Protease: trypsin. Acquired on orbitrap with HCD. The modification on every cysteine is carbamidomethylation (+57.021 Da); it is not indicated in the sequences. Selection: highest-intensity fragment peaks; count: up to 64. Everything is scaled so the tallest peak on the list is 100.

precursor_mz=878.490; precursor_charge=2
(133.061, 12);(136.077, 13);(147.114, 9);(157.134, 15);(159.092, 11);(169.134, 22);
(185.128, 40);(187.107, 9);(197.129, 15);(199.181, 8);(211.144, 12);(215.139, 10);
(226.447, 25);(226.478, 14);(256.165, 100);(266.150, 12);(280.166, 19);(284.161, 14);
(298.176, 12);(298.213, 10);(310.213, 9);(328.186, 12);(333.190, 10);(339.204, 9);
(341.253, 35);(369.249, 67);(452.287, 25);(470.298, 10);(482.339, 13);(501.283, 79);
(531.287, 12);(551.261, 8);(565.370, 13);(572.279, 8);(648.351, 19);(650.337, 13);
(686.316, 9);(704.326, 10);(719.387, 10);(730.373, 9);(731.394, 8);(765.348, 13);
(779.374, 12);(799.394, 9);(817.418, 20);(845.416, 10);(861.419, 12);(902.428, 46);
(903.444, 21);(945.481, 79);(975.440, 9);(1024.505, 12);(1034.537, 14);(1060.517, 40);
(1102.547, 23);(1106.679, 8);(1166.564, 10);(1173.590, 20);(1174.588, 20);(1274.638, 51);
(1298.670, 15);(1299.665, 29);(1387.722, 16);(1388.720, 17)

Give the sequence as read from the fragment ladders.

Converting the precursor at m/z 878.490 (2+) to neutral mass gives 1754.965 Da.

y series, read from the C-terminus, starting from water plus a proton (19.018):
y1 147.114: +128.096 = K
y2 333.190: +186.076 = W
y4 501.283: +168.093 = a gap (could be A + P, in either order)
y5 648.351: +147.068 = F
y6 719.387: +71.036 = A
y8 945.481: +226.094 = a gap (could be E + P, in either order)
y9 1060.517: +115.036 = D
y10 1173.590: +113.073 = L/I
y11 1274.638: +101.048 = T
y12 1387.722: +113.084 = L/I
Mass difference, last y ion to MH+: 368.25 = a gap that this step does not resolve

b-ion series, N-terminus onward, starting at 1.007 (a proton):
b2 185.128: +184.121 = a gap (could be A + L/I, in either order)
b3 256.165: +71.037 = A
b4 369.249: +113.084 = L/I

Reading, N- to C-terminus: <184.121>ALLTLD<226.094>AF<168.093>WK (unresolved stretches are given as masses). Leu and Ile weigh the same, so both are written L.

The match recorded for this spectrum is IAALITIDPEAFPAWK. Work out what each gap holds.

184.121 Da is IA, whose residues add up to 184.121.
226.094 Da is PE, whose residues add up to 226.095.
168.093 Da is PA, whose residues add up to 168.090.
Peptide mass: 1754.961 Da (calculated).

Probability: 99%
Peak assignments: y1 at 147.114, y2 at 333.190, y4 at 501.283, y5 at 648.351, y6 at 719.387, y8 at 945.481, y9 at 1060.517, y10 at 1173.590, y11 at 1274.638, y12 at 1387.722, b2 at 185.128, b3 at 256.165, b4 at 369.249, b6-18 at 565.370, a2 at 157.134, a4 at 341.253, IT-18 internal at 197.129, IT internal at 215.139, ALI internal at 298.213, immonium W at 159.092, y10 isotope at 1174.588, y12 isotope at 1388.720